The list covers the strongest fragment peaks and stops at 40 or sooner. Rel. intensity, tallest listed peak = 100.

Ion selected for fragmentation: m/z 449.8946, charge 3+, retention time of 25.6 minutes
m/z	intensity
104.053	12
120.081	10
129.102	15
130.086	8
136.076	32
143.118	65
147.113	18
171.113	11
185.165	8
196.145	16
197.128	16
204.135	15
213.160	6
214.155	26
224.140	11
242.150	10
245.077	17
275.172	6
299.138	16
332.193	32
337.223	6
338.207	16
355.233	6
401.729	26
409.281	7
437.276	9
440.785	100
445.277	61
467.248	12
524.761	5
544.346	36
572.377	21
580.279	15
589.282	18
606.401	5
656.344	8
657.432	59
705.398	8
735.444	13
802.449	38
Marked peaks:
147.113	y1
705.398	y6
802.449	y7
401.729	y7++
467.248	y8++
524.761	y9++
589.282	y10++
171.113	b2
129.102	y1-H2O
130.086	y1-NH3
580.279	y10-H2O++
143.118	a2
656.344	internal-PAKDML
104.053	imm(M)
Possible sequences:
1. GLEDMPAKDMLK: 0.99
PTMs: none
Elemental formula: C57H98N14O19S2
Monoisotopic mass: 1346.6574 Da
Error: +3.4 ppm
Explained intensity: 32%
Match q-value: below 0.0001
Source protein: FeS assembly ATPase SufC (Celly_1514, F0R9K6)
Position in protein: 111-122
Protein's organism: Cellulophaga lytica
Observed mass: 1346.662 Da
Likely interfering peptide: QILVLGAGK (2+, m/z 449.79): y2 204.135, b2 242.150, y3 275.172, y4 332.193, b3 355.233, y5 445.277, y6 544.346, y7 657.432

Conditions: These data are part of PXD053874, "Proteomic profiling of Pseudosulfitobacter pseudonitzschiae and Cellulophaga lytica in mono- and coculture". Species listed for the study: Cellulophaga lytica and Pseudosulfitobacter pseudonitzschiae. Experimental condition: material: cells from agar colonies; medium: RMAR agar (1.2% agar). Peptides were generated by digestion with trypsin. Tandem mass spectra were obtained on Orbitrap Exploris 480 by means of HCD fragmentation.